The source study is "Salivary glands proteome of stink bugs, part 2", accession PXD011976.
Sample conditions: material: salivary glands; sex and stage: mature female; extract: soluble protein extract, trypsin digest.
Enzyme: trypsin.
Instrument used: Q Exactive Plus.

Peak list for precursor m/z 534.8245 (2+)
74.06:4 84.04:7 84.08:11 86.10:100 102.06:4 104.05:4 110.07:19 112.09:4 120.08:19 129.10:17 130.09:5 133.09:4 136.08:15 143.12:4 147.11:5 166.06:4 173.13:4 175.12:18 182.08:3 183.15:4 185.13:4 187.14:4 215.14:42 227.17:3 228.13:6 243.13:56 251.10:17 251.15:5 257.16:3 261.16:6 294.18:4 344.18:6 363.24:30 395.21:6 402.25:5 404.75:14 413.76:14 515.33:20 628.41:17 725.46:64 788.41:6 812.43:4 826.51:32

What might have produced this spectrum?
LETPLLNIR 99%

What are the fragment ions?
74.06	imm T
84.04	imm E-H2O
86.10	imm L/I
102.06	imm E
112.09	imm R-NH3
175.12	y_1
215.14	a_2
228.13	int(LN)
243.13	b_2
344.18	b_3
363.24	y_6++
402.25	y_3
404.75	y_7-H2O++
413.76	y_7++
515.33	y_4
628.41	y_5
725.46	y_6
826.51	y_7

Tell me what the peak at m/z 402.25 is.
Assignment for m/z 402.25: y_3, i.e. the last 3 residues (NIR), charge 1+.